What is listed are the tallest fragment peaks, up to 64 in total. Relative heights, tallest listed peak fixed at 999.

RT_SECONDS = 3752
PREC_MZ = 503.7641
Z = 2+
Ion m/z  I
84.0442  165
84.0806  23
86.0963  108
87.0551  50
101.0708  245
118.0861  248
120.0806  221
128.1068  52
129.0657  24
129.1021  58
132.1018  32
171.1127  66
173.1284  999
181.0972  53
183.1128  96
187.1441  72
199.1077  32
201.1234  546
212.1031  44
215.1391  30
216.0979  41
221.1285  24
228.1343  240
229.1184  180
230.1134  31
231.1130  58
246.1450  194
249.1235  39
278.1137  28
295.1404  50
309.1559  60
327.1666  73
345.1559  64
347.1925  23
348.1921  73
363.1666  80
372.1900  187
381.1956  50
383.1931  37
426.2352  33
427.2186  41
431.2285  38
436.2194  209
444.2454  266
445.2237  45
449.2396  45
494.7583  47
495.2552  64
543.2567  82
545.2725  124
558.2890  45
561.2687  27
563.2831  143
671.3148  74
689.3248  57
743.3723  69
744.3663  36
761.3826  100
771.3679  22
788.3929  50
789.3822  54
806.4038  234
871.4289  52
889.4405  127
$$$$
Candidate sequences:
1. TVFTNPTQV | 99%
Chemical formula: C45H71N11O15; Monoisotopic mass: 1005.5131 Da; Explained intensity: 81%; Bonds covered: 7 of 8; Protein: Runt-related transcription factor 3 (RUNX3, Q13761); Species: Homo sapiens; Neutral mass: 1005.514 Da
Labelled peaks: 118.0861 [y1], 246.1450 [y2], 347.1925 [y3], 444.2454 [y4], 558.2890 [y5], 806.4038 [y7], 201.1234 [b2], 348.1921 [b3], 449.2396 [b4], 563.2831 [b5], 761.3826 [b7], 889.4405 [b8], 228.1343 [y2-H2O], 229.1184 [y2-NH3], 426.2352 [y4-H2O], 427.2186 [y4-NH3], 788.3929 [y7-H2O], 789.3822 [y7-NH3], 183.1128 [b2-H2O], 431.2285 [b4-H2O], 545.2725 [b5-H2O], 743.3723 [b7-H2O], 871.4289 [b8-H2O], 173.1284 [a2], 494.7583 [p-H2O++], 495.2552 [p-NH3++], 171.1127 [int. PT-CO], 181.0972 [int. PT-H2O], 199.1077 [int. PT], 212.1031 [int. NP], 216.0979 [int. TN], 221.1285 [int. FT-CO], 230.1134 [int. TQ], 231.1130 [int. FT-H2O], 249.1235 [int. FT], 309.1559 [int. PTQ-H2O], 327.1666 [int. PTQ], 345.1559 [int. FTN-H2O], 363.1666 [int. FTN], 84.0442 [immonium Q-NH3], 87.0551 [immonium N], 101.0708 [immonium Q], 120.0806 [immonium F]

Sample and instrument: Source species: Homo sapiens. The sample: run type: fraction series; strain: SK-N-MC expressing HLA-A*02:01; material: cells; health: Ewing sarcoma; treatment: interferon gamma; dose: 100 IU/mL; time: 24 h; extract: HLA class I peptides (bb7.2 immunoprecipitation); fraction: 6. These peptides were analyzed without prior protease digestion. Fragment spectra were generated by HCD and measured on Orbitrap Fusion.